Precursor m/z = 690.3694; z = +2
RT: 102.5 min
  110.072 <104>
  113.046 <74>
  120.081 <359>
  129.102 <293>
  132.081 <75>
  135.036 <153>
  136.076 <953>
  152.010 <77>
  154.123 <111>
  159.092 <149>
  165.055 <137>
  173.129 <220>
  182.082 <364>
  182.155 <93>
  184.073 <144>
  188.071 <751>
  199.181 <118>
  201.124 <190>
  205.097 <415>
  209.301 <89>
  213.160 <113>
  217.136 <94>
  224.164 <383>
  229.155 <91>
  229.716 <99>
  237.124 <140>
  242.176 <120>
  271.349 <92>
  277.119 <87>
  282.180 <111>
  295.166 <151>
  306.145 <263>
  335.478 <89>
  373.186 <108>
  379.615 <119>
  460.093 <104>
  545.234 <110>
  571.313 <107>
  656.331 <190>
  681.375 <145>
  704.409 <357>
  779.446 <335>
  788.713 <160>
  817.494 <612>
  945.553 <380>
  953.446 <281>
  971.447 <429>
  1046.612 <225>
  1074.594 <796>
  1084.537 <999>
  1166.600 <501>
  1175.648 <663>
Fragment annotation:
205.097: y1
306.145: y2
201.124: b2
704.409: b6
817.494: b7
945.553: b8
1074.594: b9
1175.648: b10
545.234: y4-H2O
173.129: a2
136.076: Imm-Y
159.092: Imm-W
Sequences that fit:
#1 LSARYLLQETW: 99%
Modified residues: none
Formula: C64H98N16O18
Precursor error: -0.2 ppm
Share of listed intensity explained: 38%
Bonds covered: 6 of 10
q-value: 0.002
From protein: ERO1-like protein alpha (ERO1A, Q96HE7)
Location: 262-272
Taxon: Homo sapiens
Precursor neutral mass: 1378.724 Da
Order not shown by the fragments: L1-S2, A3-L6

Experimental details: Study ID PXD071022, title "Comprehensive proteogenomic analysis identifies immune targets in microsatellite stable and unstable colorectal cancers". Organism: Homo sapiens. Sample conditions: material: primary tumor tissue (colon); clinical group: colorectal adenocarcinoma; extract: HLA class I peptides (W6/32 immunoprecipitation). The peptides were analyzed without enzymatic digestion. The peptides were measured on Orbitrap Ascend.